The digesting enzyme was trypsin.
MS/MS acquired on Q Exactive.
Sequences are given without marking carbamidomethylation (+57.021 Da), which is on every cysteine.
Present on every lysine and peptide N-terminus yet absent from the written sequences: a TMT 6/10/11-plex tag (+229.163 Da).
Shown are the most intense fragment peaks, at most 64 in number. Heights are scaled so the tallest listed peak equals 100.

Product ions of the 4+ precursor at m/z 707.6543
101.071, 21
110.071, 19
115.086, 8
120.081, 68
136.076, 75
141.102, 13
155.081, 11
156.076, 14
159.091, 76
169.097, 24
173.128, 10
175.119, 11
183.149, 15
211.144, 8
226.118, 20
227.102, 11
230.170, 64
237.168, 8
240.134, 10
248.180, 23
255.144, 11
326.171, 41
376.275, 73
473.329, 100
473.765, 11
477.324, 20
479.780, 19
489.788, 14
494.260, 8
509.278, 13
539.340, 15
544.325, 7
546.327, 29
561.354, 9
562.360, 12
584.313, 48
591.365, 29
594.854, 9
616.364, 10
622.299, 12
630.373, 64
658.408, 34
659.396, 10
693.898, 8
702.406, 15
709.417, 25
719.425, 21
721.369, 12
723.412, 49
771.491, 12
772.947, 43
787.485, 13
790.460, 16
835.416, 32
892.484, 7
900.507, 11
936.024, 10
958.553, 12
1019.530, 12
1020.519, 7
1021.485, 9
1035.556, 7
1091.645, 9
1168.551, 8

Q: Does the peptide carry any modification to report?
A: No, nothing to report.

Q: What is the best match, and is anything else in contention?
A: FDKEIPAWVPLDPAAQNTK
Probability correct: 99%

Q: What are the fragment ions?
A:
376.28	y1
477.32	y2
591.37	y3
719.43	y4
790.46	y5
958.55	y7
479.78	y7 2+
489.79	b4 2+
1091.65	b5
546.33	b5 2+
594.85	b6 2+
630.37	b7 2+
723.41	b8 2+
772.95	b9 2+
240.13	int. PAA
326.17	int. PLD
494.26	int. PLDPA
101.07	imm. Q
120.08	imm. F
159.09	imm. W
230.17	tag ion